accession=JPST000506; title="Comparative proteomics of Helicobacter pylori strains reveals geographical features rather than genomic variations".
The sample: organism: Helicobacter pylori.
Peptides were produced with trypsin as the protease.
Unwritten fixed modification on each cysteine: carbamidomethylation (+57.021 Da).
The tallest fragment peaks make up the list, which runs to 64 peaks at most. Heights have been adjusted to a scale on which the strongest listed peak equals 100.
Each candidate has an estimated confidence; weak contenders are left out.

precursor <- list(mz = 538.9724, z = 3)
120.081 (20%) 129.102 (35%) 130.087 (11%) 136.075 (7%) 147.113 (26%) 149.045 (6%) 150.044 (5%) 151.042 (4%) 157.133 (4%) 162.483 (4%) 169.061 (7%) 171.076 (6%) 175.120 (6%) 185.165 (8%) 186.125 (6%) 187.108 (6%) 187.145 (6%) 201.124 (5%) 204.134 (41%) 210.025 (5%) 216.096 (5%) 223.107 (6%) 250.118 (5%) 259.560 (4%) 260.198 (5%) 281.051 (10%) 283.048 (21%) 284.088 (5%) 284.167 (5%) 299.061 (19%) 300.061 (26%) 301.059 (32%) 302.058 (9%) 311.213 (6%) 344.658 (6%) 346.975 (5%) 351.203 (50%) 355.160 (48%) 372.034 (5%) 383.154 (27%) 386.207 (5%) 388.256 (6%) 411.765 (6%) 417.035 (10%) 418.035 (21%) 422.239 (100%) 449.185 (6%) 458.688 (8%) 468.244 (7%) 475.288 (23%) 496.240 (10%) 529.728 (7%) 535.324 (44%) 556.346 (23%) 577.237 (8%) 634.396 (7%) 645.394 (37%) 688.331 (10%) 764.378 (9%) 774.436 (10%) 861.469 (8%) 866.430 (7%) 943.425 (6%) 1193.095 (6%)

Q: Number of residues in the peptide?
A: Residues: 16.

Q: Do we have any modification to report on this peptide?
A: No, none to report.

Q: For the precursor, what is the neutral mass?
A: That works out to 1613.895 Da: (m/z − 1.00728) × 3.

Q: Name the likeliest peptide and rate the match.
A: KVINTPTSEGISGAIK
ID confidence: secure

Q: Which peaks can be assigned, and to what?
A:
ion	m/z
y1-H2O	129.102
y1-NH3	130.087
y1	147.113
internal SGA	216.096
y2	260.198
y4	388.256
y5	475.288
b5	556.346
y7	645.394
y8	774.436
y9	861.469